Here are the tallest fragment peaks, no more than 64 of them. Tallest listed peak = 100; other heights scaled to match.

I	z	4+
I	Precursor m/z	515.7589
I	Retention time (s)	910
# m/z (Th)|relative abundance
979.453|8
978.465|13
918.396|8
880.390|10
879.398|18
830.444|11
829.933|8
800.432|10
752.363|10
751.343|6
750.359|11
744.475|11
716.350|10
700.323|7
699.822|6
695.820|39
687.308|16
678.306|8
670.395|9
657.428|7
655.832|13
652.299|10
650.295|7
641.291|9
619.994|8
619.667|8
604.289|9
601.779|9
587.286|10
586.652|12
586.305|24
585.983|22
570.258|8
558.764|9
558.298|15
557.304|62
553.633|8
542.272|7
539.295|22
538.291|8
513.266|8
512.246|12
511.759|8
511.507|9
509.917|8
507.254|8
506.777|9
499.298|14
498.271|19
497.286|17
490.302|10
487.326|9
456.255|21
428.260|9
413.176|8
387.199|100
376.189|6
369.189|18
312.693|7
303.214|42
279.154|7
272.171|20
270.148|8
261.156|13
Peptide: ERGITISTSHVEYQT(-h2o)SNR
Posterior probability: 0.75
Alternatives: ERGITISTSHVEYQTS(-h2o)NR (confidence 0.10)
Neutral mass: 2059.006 Da
Fragment ions for the first candidate:
b5-H2O²⁺ 270.148
b5²⁺ 279.154
y3 376.189
internal STSH 413.176
a4 428.260
b4 456.255
precursor-NH3⁴⁺ 511.507
precursor-NH3⁴⁺ iso1 511.759
b5-H2O 539.295
b5 557.304
y5-NH3 570.258
y5 587.286
y10²⁺ 601.779
y11²⁺ 652.299
b12²⁺ 655.832
b6 670.395
y12-NH3²⁺ 687.308
y12²⁺ 695.820
y6 750.359
y13²⁺ 752.363
y7 879.398
y8 978.465

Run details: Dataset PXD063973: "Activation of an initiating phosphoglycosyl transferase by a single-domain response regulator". Sample source (organism): Myxococcus xanthus DK 1622. Experimental condition: strain: DK1622 background; material: cells. The peptides result from digestion with trypsin. Recorded with HCD fragmentation (instrument: Orbitrap Exploris 480).